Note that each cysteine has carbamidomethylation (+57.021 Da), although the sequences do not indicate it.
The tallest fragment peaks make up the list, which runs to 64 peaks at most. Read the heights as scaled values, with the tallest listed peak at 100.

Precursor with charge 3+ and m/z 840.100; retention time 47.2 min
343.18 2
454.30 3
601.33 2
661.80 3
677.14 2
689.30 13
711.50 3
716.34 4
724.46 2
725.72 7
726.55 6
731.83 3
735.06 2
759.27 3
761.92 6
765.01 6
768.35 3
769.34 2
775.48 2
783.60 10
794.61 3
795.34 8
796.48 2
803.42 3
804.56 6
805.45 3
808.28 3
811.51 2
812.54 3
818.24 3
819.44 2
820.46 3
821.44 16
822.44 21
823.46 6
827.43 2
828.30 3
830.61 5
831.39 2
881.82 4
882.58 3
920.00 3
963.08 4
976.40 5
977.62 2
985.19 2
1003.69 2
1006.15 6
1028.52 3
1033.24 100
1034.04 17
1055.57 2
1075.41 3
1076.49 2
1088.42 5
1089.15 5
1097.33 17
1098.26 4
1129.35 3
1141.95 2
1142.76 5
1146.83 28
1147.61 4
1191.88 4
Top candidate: LIVQPCAEADVPKPPVEEELER [highly likely]
Formula: C110H180N28O37S
Explained intensity: 40%
Bonds covered: 4 of 21
Protein: PB1 domain-containing protein (CHLRE_10g430501v5, A0A2K3D9U2)
Location: 288-309
Species: Chlamydomonas reinhardtii
Precursor neutral mass: 2517.278 Da
Assigned peaks: 454.30 is b4+, 661.80 is y11++, 689.30 is y18+++, 808.28 is b15++, 1033.24 is y18++, 1097.33 is y9+ or b10+, 1146.83 is y20++

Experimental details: Sample organism: Chlamydomonas reinhardtii. Sample conditions: run type: fraction series; material: whole cells; fraction: 50. The enzyme used for digestion was trypsin. Precursor fragmentation: CID. Low-resolution MS/MS; allow 0.5 m/z on fragment masses.